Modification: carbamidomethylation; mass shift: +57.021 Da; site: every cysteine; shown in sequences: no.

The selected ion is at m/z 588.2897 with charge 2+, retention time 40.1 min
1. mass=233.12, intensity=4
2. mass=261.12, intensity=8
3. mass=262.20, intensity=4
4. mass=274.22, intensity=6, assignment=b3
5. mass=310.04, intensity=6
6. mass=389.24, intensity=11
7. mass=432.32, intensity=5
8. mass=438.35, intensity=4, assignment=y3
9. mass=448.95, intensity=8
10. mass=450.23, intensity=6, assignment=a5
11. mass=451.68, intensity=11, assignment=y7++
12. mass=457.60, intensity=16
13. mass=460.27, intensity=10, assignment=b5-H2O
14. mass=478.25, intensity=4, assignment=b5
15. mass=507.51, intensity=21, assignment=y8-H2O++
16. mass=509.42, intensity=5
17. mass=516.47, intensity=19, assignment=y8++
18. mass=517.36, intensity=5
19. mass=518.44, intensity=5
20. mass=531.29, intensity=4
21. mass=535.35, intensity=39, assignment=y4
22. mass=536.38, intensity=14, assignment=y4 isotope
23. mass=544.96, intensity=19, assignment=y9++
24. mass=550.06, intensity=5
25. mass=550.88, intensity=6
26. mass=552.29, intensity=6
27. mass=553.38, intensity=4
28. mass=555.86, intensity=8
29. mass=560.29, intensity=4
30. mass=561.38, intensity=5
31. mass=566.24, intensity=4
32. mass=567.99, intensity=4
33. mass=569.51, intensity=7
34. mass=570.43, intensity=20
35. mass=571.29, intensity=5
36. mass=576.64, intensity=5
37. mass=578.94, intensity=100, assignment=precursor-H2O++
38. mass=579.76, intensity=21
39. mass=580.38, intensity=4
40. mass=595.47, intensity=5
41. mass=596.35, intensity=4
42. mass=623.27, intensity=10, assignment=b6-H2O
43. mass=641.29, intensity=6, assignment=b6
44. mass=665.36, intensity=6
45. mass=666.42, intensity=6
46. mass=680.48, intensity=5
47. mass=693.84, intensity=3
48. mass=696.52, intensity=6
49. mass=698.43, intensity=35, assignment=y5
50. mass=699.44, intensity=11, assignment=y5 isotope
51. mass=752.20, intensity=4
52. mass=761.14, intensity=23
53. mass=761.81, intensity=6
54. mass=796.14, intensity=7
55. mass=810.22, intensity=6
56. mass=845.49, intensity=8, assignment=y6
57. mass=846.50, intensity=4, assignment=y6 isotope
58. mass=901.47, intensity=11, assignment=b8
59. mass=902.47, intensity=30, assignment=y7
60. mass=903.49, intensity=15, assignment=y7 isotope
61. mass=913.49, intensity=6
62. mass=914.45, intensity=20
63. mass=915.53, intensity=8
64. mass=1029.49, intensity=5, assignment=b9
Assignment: SGEGFYPYKK
Assignment confidence: confident, 99%
PTMs: none
Calculated mass: 1174.5659 Da
Error: -0.9 ppm
Explained intensity: 56%
Bond coverage: 9 of 9
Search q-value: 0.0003
Residues whose order the peaks leave open: none

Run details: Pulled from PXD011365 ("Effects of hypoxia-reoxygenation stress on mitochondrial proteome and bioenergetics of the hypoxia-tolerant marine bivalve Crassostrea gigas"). Sample species: Magallana gigas. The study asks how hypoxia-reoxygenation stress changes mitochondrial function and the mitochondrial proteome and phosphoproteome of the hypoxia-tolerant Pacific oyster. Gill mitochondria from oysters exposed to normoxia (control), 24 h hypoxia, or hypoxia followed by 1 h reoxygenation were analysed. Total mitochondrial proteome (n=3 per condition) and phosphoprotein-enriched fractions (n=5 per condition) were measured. Experimental condition: material: gill mitochondria; extract: phosphoprotein-enriched mitochondrial proteins. enzyme=trypsin. For these spectra the fragmentation method was CID. Low-resolution MS/MS; allow 0.5 m/z on fragment masses.